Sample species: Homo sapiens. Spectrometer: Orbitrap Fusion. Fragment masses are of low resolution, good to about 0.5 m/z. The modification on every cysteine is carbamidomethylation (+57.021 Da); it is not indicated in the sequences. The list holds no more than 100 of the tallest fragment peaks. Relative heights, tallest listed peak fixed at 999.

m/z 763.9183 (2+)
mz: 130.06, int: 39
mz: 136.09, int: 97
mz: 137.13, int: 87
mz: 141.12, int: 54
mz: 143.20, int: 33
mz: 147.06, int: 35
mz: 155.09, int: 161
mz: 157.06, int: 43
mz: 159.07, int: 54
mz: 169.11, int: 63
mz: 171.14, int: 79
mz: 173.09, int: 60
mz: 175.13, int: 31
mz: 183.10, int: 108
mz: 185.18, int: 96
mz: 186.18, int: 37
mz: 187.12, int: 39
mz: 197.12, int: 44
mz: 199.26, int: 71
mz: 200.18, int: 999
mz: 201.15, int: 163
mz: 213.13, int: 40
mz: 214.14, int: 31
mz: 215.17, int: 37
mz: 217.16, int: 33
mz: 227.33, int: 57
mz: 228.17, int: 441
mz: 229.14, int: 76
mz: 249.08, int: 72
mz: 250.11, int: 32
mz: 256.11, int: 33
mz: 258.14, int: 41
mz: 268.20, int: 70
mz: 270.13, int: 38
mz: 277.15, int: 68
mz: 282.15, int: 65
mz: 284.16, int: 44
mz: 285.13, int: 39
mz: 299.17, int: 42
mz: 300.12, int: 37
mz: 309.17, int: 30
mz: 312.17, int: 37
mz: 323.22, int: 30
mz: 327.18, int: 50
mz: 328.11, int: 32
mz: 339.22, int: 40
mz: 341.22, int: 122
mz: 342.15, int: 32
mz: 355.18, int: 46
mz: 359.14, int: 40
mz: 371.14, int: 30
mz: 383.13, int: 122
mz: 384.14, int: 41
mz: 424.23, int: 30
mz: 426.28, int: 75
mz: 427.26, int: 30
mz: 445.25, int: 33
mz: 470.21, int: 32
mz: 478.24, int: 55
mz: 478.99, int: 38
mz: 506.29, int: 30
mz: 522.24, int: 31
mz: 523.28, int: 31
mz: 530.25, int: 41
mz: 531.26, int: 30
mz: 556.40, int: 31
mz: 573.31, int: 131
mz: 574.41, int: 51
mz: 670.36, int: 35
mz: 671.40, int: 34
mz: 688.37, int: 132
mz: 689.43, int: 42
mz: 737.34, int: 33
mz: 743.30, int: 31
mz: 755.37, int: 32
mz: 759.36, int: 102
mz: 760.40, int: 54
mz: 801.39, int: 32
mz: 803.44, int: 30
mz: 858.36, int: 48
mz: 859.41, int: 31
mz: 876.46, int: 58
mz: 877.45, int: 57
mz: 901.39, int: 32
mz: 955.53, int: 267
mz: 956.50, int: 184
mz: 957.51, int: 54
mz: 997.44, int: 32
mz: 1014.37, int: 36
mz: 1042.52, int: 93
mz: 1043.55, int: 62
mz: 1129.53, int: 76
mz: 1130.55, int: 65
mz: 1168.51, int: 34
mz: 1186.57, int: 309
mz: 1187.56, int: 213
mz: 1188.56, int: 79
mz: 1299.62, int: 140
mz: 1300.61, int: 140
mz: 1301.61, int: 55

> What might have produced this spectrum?
NIIGSSPVADFSAIK[Label:13C(6)15N(2)]
Confidence in the match: 99%

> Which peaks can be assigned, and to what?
{"y1": 155.09, "a2": 200.18, "b2": 228.17, "y2": 268.20, "b3-H2O": 323.22, "y3": 339.22, "b3": 341.22, "y4": 426.28, "y4 isotope": 427.26, "y5": 573.31, "y5 isotope": 574.41, "y6-H2O": 670.36, "y6": 688.37, "y6 isotope": 689.43, "y7": 759.36, "y7 isotope": 760.40, "y8": 858.36, "y8 isotope": 859.41, "y9": 955.53, "y9 isotope": 956.50, "y10": 1042.52, "y10 isotope": 1043.55, "y11": 1129.53, "y11 isotope": 1130.55, "y12-H2O": 1168.51, "y12": 1186.57, "y12 isotope": 1187.56, "b12": 1188.56, "y13": 1299.62, "y13 isotope": 1300.61}

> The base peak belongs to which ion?
m/z 200.18 is assigned as a2, that is, the first 2 residues (NI), charge 1+, minus CO.

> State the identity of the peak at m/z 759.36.
The ion y7 gives the peak at m/z 759.36; it corresponds to the last 7 residues (ADFSAIK), charge 1+.